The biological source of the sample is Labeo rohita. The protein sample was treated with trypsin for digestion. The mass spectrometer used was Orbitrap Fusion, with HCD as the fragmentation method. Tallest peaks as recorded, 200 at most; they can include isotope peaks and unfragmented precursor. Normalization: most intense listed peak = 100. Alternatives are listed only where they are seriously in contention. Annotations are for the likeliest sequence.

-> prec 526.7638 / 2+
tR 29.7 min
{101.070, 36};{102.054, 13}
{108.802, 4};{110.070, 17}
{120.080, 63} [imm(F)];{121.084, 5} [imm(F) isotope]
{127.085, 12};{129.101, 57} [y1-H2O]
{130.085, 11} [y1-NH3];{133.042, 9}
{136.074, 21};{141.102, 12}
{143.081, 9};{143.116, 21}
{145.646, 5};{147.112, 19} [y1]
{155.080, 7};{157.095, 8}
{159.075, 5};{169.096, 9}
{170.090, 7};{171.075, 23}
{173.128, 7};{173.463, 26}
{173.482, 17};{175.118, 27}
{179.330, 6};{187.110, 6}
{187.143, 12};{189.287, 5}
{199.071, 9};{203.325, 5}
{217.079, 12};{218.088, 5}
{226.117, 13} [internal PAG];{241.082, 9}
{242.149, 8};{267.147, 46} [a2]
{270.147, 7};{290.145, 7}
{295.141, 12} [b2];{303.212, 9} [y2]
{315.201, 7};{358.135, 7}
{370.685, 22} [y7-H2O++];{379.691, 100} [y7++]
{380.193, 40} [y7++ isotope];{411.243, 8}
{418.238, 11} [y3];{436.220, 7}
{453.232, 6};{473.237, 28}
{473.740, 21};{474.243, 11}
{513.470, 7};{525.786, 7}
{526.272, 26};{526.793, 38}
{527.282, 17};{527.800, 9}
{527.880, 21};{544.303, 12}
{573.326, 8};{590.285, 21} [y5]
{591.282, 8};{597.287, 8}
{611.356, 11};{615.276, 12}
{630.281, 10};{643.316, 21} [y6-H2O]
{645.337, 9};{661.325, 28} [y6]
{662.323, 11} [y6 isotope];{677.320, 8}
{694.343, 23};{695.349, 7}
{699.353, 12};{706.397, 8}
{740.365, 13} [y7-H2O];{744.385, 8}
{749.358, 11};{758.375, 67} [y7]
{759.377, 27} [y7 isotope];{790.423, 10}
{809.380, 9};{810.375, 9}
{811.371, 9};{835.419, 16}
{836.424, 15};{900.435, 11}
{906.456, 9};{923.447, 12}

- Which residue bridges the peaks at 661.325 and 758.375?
  The distance between the peaks is 97.050, which fits the residue mass of proline (P), 97.053.

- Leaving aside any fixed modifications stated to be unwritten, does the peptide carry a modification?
  None to report.

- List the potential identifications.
  1) FFPAGDDRK: confident, 99%

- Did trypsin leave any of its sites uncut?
  Missed after R8; count 1.

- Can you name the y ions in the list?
  y1, y2, y3, y5, y6 and y7.

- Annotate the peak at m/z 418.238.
  m/z 418.238, ion y3, the last 3 residues (DRK), charge 1+.

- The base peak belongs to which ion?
  m/z 379.691, ion y7++, the last 7 residues (PAGDDRK), charge 2+.